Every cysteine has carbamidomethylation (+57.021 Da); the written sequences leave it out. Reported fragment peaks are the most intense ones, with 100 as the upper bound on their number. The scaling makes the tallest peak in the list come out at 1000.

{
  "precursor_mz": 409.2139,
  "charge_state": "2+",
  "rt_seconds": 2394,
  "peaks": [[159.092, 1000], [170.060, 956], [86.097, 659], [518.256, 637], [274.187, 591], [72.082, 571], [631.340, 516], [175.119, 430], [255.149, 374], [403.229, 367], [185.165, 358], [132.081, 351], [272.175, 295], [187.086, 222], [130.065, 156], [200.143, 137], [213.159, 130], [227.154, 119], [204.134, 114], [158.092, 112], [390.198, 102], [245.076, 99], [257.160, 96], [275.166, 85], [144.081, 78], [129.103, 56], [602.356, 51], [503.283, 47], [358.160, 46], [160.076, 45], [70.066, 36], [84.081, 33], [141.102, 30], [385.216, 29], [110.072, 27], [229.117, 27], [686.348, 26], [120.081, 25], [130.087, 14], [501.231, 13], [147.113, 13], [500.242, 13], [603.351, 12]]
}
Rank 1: WAGIDQK
Chance of being right: 99%
PTMs: none; Error: +0.3 ppm; Bonds covered: 5 of 6; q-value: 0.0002; Precursor neutral mass: 816.413 Da
Fragment matches:
| m/z | ion |
|---|---|
| 159.092 | immonium W |
| 86.097 | immonium L/I |
| 631.340 | y6 |
| 390.198 | y3 |
| 257.160 | y2-H2O |
| 275.166 | y2 |
| 129.103 | y1-H2O |
| 503.283 | y4 |
| 84.081 | immonium K-NH3 |
| 130.087 | y1-NH3 |
| 147.113 | y1 |

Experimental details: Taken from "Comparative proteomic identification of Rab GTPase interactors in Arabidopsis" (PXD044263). Material from Arabidopsis thaliana was analysed. Recorded for this sample: strain: Col-0; material: roots; treatment: naphthyl acetic acid; dose: 5 µM; time: 3 days after treatment (17 days growth); medium: 0.3x Murashige and Skoog, 1% sucrose, liquid; extract: anti-GFP co-immunoprecipitation of crosslinked microsomes. The sample was digested using trypsin. Spectra from Q Exactive.